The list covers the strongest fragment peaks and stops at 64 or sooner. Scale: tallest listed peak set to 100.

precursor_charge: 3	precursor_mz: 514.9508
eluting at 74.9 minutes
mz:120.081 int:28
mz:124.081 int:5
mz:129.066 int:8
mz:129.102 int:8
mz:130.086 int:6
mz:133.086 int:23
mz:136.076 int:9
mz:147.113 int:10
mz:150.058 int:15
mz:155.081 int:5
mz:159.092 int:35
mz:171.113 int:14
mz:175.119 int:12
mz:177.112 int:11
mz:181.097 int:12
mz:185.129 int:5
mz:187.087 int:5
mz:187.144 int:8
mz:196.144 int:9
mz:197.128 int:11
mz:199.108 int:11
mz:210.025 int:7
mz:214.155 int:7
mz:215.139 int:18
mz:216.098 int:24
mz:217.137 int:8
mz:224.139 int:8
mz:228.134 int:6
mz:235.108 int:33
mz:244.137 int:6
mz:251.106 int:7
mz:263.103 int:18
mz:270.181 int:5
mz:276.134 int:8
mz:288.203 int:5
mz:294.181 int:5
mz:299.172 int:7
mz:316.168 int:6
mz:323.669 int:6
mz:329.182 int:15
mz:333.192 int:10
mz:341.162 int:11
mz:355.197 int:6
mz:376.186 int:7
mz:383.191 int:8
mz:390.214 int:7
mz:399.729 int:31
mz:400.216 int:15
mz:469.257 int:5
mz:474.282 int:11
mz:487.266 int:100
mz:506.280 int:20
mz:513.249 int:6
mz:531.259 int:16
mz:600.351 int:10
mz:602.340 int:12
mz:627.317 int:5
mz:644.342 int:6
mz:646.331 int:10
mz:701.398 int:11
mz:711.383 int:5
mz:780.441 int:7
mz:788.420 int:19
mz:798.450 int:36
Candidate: TNLAMITPTIPGWK - 99%
Modified residues: none
Elemental formula: C71H115N17O19S
Monoisotopic mass: 1541.8276 Da
Precursor mass error: +1.9 ppm
Intensity explained: 60%
Cleavages seen: 12 of 13
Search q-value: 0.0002
Protein: phosphoenolpyruvate carboxykinase (GTP) (PLOB_00004381, A0ABN8QBF0)
Position in protein: 287-300
Protein's organism: Porites lobata
Order taken from the database: T1-N2
Fragment ions: 129.102 y1-H2O, 130.086 y1-NH3, 147.113 y1, 155.081 internal-PG, 159.092 imm. W, 171.113 internal-TP-CO, 181.097 internal-TP-H2O, 185.129 internal-LA, 187.144 internal-IT-CO, 197.128 internal-IT-H2O, 199.108 internal-TP, 215.139 internal-IT, 216.098 b2, 228.134 internal-NL, 244.137 y4++, 299.172 internal-NLA, 316.168 y2-NH3, 329.182 b3, 333.192 y2, 341.162 internal-PGW, 383.191 b4-NH3, 390.214 y3, 399.729 y7++, 400.216 b4, 469.257 y4-H2O, 487.266 y4, 513.249 b5-H2O, 531.259 b5, 600.351 y5, 627.317 b6-NH3, 644.342 b6, 701.398 y6, 780.441 y7-H2O, 798.450 y7

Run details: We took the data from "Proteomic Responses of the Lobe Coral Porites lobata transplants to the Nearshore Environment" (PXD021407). The sample comes from Porites lobata. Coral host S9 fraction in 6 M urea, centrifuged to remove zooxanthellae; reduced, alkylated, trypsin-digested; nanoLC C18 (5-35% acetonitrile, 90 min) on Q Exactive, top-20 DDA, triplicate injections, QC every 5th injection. Recorded for this sample: material: coral fragment; extract: host S9 post-mitochondrial protein fraction, tryptic digest. The digesting enzyme was trypsin. For these measurements the instrument was Q Exactive and fragmentation was done by HCD.